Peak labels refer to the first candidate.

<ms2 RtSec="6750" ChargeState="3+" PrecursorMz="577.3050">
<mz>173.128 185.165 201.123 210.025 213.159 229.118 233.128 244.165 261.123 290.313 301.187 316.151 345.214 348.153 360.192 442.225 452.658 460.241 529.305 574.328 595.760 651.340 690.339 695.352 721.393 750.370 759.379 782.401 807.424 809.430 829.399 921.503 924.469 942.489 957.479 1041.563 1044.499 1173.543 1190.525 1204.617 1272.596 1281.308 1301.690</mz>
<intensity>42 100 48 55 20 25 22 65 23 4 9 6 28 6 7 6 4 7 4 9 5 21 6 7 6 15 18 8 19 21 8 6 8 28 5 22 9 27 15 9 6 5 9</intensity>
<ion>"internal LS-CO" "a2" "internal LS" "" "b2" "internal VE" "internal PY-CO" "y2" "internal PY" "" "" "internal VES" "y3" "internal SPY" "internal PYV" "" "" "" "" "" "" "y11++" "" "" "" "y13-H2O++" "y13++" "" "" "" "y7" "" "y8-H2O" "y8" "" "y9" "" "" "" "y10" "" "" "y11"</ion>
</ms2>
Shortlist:
1) IVESPYVLSFIDTPK plus a sodium ion in place of a proton (+21.982 Da), site not determined, 0.90
Source protein: Venom factor isoform X1 (LOC106592053, A0ABM3DZ83)
Measured neutral mass: 1728.893 Da

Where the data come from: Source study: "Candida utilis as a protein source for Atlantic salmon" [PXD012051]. Sample source (organism): Salmo salar. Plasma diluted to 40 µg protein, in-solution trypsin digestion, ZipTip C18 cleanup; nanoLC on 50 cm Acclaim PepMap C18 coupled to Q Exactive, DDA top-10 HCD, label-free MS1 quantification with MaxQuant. Experimental condition: material: blood plasma. Proteins were subjected to digestion with trypsin. Instrument | Q Exactive.